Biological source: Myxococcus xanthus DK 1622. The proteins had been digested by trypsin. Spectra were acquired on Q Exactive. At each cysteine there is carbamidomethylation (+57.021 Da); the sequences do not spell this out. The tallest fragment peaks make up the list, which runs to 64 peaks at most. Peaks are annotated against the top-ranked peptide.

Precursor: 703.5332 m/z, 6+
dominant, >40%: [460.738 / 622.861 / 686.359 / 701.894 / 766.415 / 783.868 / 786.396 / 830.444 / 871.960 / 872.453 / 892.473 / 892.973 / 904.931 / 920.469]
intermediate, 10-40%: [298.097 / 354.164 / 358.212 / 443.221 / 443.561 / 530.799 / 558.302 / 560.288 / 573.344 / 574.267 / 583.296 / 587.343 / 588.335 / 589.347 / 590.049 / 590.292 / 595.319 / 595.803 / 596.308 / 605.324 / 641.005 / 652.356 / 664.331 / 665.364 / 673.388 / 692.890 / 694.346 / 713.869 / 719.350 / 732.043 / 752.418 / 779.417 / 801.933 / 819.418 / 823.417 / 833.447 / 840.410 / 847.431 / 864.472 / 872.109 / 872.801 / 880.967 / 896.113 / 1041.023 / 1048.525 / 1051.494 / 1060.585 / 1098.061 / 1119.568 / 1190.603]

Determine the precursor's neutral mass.
The m/z less the proton mass (1.00728), all multiplied by 6, is 4215.156 Da.

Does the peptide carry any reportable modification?
No, none.

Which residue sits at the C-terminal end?
Arginine, written R.

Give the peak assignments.
558.302: y5, 686.359: y6 +Q, 823.417: y7 +H, 920.469: y8 +P, 460.738: y8^2, 1048.525: y9 +Q, 1119.568: y10 +A, 560.288: y10^2, 1190.603: y11 +A, 595.803: y11^2, 664.331: y12^2 +H, 443.221: y12^3, 713.869: y13^2 +V, 892.473: y16^2 +PFL, 595.319: y16^3, 641.005: y17^3 +H, 1041.023: y18^2 +C, 694.346: y18^3, 732.043: y19^3 +L, 786.396: y20^3 +Y, 819.418: y21^3 +V, 872.109: y23^3 +GT, 779.417: b7, 1060.585: b10 +PLA, 530.799: b10^2, 587.343: b11^2 +L, 622.861: b12^2 +A, 673.388: b13^2 +T, 701.894: b14^2 +G, 766.415: b15^2 +E, 801.933: b16^2 +A, 830.444: b17^2 +G, 880.967: b18^2 +T, 692.890: b14-H2O^2, 871.960: b18-H2O^2, 872.453: b18-NH3^2, 298.097: CH internal, 358.212: PFL internal, 596.308: y11^2+i, 892.973: y16^2+i

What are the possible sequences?
LDVSAHRPLALATGEAGTVYLCHPFLVHAAQPHQGTQPR [99%]

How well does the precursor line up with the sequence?
With a calculated m/z of 703.5331, the error comes to +0.2 ppm.

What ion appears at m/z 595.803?
The peak at m/z 595.803 is the ion y11^2, which here means the last 11 residues (AAQPHQGTQPR), charge 2+.